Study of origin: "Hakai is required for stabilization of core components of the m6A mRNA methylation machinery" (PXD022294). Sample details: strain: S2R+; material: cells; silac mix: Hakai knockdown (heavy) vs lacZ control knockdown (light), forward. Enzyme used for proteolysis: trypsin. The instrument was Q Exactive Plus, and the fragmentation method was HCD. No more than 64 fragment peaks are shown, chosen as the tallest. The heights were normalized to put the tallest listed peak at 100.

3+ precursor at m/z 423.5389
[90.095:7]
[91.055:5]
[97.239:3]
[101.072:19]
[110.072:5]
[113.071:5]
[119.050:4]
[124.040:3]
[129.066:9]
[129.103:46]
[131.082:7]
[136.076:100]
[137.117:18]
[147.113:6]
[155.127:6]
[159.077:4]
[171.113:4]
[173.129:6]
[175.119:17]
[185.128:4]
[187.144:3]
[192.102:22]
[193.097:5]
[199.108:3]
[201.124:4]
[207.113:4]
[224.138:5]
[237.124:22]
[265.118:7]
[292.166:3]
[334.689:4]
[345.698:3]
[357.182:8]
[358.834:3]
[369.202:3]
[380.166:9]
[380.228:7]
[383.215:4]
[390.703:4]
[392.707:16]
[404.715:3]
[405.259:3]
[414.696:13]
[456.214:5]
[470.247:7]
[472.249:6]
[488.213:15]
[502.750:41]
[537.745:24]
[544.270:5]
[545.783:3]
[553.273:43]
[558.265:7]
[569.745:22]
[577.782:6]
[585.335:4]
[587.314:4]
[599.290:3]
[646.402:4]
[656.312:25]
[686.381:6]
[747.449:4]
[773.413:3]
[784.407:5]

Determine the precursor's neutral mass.
It comes to 1267.595 Da, via (m/z − 1.00728) × 3.

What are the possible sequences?
#1 YTGYKGESAHR (prob. 0.99)

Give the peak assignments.
110.072 -> H immonium, 131.082 -> internal TG-CO, 136.076 -> Y immonium, 159.077 -> internal TG, 175.119 -> y1, 237.124 -> a2, 265.118 -> b2, 292.166 -> internal YK, 383.215 -> y3, 392.707 -> y7^2, 470.247 -> y4, 502.750 -> y9^2, 544.270 -> y10-H2O^2, 553.273 -> y10^2, 599.290 -> y5, 656.312 -> y6, 784.407 -> y7

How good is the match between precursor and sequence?
The calculated m/z comes out at 423.5388, for an error of +0.3 ppm.

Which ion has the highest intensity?
m/z 136.076 is due to Y immonium, that is, the immonium ion of tyrosine.

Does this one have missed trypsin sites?
1 (after K5).